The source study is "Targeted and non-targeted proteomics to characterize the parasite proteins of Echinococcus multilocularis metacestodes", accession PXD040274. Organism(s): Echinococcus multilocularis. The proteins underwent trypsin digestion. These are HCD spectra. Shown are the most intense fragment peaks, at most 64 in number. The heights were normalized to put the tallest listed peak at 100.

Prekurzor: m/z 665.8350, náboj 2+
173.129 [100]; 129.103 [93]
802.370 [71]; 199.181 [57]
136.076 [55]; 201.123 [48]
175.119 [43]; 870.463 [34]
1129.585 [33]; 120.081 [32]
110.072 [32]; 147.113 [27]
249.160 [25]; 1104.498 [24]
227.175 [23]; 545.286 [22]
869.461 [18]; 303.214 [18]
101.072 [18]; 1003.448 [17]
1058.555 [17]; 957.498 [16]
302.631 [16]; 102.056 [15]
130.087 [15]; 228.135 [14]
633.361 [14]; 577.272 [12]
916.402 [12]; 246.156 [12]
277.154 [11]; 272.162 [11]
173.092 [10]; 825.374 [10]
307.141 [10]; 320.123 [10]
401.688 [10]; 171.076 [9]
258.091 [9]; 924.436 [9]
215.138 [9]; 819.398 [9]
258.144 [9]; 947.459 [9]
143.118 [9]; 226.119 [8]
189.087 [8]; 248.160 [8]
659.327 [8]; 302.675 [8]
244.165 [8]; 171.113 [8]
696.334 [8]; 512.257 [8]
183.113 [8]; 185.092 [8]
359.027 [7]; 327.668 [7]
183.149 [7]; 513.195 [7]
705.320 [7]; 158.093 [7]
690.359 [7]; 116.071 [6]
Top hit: LITSNPC(cam)PIC(cam)R
Reliability: firm, 99%
Next best: none in contention
PTMs: carbamidomethylation on C7 and carbamidomethylation on C10 | Theoretical neutral mass: 1329.6533 Da | Bonds covered: 7 of 10 | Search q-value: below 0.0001 | Protein's organism: Echinococcus multilocularis
Interpreted peaks:
- y6, 802.37
- a2, 199.18
- y1, 175.12
- y9, 1104.50
- b2, 227.18
- y4, 545.29
- y8, 1003.45
- y7, 916.40
- y6(2+), 401.69
- y5, 705.32
- y1-NH3, 158.09
Another precursor seems to contribute: TVATSPLFHEAR (2+), giving b2 201.12, y2 246.16, b3 272.16, y4 512.26, y5 659.33, y7 869.46